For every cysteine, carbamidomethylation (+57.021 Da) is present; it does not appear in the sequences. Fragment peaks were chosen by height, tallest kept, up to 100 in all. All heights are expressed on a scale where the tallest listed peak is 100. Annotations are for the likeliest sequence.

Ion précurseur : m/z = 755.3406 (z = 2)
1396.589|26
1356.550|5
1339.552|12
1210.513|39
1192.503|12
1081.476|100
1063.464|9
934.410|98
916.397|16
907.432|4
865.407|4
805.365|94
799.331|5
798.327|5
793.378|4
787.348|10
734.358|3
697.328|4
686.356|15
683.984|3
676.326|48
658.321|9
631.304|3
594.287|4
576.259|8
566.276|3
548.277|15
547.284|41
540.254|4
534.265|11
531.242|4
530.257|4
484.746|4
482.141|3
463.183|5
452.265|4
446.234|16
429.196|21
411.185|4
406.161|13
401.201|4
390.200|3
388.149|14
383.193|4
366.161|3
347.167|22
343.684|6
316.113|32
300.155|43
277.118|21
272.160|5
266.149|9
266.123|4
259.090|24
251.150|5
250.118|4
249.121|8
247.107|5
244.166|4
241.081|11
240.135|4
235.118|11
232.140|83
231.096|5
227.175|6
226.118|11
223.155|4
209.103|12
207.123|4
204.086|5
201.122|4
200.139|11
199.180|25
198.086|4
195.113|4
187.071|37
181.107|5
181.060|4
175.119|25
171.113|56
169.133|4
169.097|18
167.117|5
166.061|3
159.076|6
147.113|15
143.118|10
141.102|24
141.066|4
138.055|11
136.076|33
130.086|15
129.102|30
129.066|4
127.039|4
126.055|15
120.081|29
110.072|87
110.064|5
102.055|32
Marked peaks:
175.119 y(1)
232.140 y(2)
347.167 y(3)
446.234 y(4)
547.284 y(5)
676.326 y(6)
805.365 y(7)
934.410 y(8)
1081.476 y(9)
1210.513 y(10)
1339.552 y(11)
1396.589 y(12)
171.113 b(2)
300.155 b(3)
429.196 b(4)
576.259 b(5)
530.257 y(5)-17
658.321 y(6)-18
787.348 y(7)-18
916.397 y(8)-18
1063.464 y(9)-18
1192.503 y(10)-18
411.185 b(4)-18
143.118 a(2)
272.160 a(3)
401.201 a(4)
159.076 internal GE-28
187.071 internal GE
201.122 internal TV
231.096 internal ET
241.081 internal EE-18
249.121 internal EF-28
259.090 internal EE
277.118 internal EF
316.113 internal GEE
388.149 internal EEF-18
406.161 internal EEF
463.183 internal GEEF
102.055 Imm-E
120.081 Imm-F
Match: LGEEFEEETVDGR - 99%
Calculated mass: 1508.6631 Da; Mass error: +2.4 ppm; Matched intensity: 66%; Bond coverage: 12 of 12; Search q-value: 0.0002; Observed mass: 1508.667 Da; Residues whose order the peaks leave open: none

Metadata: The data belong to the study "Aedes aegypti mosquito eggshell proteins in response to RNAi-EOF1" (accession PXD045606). Sample from Aedes aegypti aegypti. Conditions of this sample: material: eggshell from mature ovarian follicles; extract: 6 M guanidine hydrochloride extraction, gel band; time: 4 days after blood meal. The proteins were cleaved with trypsin. Instrument used: Q Exactive Plus.